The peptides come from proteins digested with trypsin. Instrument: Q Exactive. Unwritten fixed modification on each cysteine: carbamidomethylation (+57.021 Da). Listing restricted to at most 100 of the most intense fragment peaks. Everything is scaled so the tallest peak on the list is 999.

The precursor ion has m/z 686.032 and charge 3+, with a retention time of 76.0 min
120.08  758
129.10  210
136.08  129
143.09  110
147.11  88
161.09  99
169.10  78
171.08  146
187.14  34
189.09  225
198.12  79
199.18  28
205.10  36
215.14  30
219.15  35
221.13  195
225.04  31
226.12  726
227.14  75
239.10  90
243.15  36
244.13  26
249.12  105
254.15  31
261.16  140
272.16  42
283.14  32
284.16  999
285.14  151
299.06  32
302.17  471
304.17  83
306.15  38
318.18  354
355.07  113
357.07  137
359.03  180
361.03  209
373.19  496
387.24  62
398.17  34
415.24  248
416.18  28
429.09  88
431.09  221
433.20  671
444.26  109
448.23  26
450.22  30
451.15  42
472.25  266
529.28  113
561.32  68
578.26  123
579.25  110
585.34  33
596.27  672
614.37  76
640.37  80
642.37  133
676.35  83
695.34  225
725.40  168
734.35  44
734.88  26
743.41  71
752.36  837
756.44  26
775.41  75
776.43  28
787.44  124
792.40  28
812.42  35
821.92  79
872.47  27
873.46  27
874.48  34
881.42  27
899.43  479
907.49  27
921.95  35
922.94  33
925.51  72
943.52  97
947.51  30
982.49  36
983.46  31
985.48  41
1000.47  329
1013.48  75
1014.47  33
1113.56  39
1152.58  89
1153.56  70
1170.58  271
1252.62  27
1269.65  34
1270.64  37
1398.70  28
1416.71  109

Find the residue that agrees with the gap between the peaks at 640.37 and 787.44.
The difference is 147.07, which corresponds to phenylalanine (F), residue mass 147.07.

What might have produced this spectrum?
- STILPQFVGLTFGVYN[Deamidated]GNK, probability 0.99

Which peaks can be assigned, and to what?
120.08  Imm-F
129.10  y1-H2O
136.08  Imm-Y
147.11  y1
161.09  a2
187.14  int. TI-CO
189.09  b2
198.12  int. PQ-CO
205.10  int. FG
215.14  int. TI
221.13  int. TF-CO
226.12  int. PQ
243.15  y2-H2O
244.13  y2-NH3
249.12  int. TF
254.15  int. GLT-H2O
261.16  y2
272.16  int. GLT
284.16  b3-H2O
302.17  b3
304.17  int. FVG
306.15  int. TFG
318.18  y3
373.19  int. PQF
416.18  y4-NH3
433.20  y4
450.22  y8²⁺
472.25  int. PQFV
529.28  int. PQFVG
579.25  y5-NH3
596.27  y5
640.37  b6
642.37  int. PQFVGL
695.34  y6
752.36  y7
787.44  b7
812.42  y15-H2O²⁺
899.43  y8
925.51  b9-H2O
943.52  b9
983.46  y9-NH3
1000.47  y9
1113.56  y10
1152.58  y11-H2O
1153.56  y11-NH3
1170.58  y11
1252.62  y12-NH3
1269.65  y12
1398.70  y13-H2O
1416.71  y13

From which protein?
Small ribosomal subunit protein uS19 (rpsS, Q57CR2), residues 38 to 56.